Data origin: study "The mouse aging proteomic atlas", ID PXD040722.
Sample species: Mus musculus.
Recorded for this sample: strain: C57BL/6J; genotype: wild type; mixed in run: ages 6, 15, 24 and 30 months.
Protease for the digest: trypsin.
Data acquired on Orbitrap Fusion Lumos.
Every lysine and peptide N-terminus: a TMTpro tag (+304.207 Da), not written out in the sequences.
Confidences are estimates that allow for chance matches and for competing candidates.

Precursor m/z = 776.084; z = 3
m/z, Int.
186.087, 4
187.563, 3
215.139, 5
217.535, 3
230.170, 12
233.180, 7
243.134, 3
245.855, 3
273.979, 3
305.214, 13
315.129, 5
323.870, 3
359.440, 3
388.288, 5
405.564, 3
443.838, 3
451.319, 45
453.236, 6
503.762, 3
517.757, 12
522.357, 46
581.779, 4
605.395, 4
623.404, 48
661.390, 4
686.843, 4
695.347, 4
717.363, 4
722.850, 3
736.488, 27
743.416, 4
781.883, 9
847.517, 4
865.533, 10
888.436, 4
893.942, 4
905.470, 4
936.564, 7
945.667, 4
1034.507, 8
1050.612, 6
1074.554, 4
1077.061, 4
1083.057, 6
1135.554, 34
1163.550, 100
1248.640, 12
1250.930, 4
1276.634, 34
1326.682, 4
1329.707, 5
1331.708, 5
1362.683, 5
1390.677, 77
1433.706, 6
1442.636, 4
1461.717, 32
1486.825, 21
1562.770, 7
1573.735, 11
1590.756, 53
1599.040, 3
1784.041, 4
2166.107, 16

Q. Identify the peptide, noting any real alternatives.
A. RAEDEEEINAELTAK, 99%

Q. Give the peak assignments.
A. int. NA (186.087), int. LT (215.139), int. EI (243.134), cleaved tag (305.214), int. NAE (315.129), y1 (451.319), b5^2 (453.236), b6^2 (517.757), y2 (522.357), y3-H2O (605.395), y3 (623.404), b3 (661.390), b9-H2O^2 (686.843), b10-NH3^2 (722.850), y4 (736.488), y5-H2O (847.517), y5 (865.533), b5-NH3 (888.436), b13-H2O^2 (893.942), b5 (905.470), y6 (936.564), b6 (1034.507), y7 (1050.612), a7 (1135.554), b7 (1163.550), a8 (1248.640), b8 (1276.634), a9 (1362.683), b9 (1390.677), b10 (1461.717), a11 (1562.770), b11-NH3 (1573.735), b11 (1590.756)

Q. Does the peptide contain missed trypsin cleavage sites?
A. Missed cleavage count: 1; located after R1.

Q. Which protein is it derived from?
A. Myosin-2 (Myh2, G3UW82), residues 932 to 946; number of other genes with the same peptide: 4.

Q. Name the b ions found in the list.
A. b3, b5, b6, b7, b8, b9, b10 and b11.

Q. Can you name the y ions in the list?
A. y1, y2, y3, y4, y5, y6 and y7.